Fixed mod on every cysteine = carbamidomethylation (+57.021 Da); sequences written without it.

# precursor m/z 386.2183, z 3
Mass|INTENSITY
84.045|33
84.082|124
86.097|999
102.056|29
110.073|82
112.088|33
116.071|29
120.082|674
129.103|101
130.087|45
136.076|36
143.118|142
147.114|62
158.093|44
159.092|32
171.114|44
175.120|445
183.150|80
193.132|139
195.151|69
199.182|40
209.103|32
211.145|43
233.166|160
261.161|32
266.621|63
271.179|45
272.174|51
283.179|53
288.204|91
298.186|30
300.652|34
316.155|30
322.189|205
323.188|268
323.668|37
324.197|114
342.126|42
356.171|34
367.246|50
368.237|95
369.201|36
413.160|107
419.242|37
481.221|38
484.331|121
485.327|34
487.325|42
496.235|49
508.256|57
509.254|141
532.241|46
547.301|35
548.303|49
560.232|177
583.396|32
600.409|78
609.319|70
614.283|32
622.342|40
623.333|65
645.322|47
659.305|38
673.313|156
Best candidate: GM(+15.99)HAFIVPIR, probability 0.99
Elemental formula: C53H85N15O12S | Share of listed intensity explained: 61% | Backbone bonds with an ion: 7 of 9 | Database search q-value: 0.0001 | From protein: Peroxisomal acyl-coenzyme A oxidase 2 (ACOX2, Q99424) | Position in protein: 216-225 | Species: Homo sapiens
Matched peaks: imm(L/I) 86.097 | imm(H) 110.073 | imm(R-17) 112.088 | imm(F) 120.082 | y1-17 158.093 | y1 175.120 | int(PI-28) 183.150 | y3^2 193.132 | int(HA) 209.103 | int(PI) 211.145 | int(FI-28) 233.166 | int(FI) 261.161 | y2-17 271.179 | y2 288.204 | b3 342.126 | int(HAF) 356.171 | y3-18 367.246 | y3-17 368.237 | b4 413.160 | y4 484.331 | b5-64 496.235 | b5 560.232 | b6-64 609.319 | a6 645.322 | b6 673.313

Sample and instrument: The biological source of the sample is Homo sapiens. Recorded for this sample: material: kidney biopsy, formalin-fixed paraffin-embedded; clinical group: focal segmental glomerulosclerosis (children). Enzymatic digestion was performed using trypsin. Instrument: Q Exactive HF, HCD.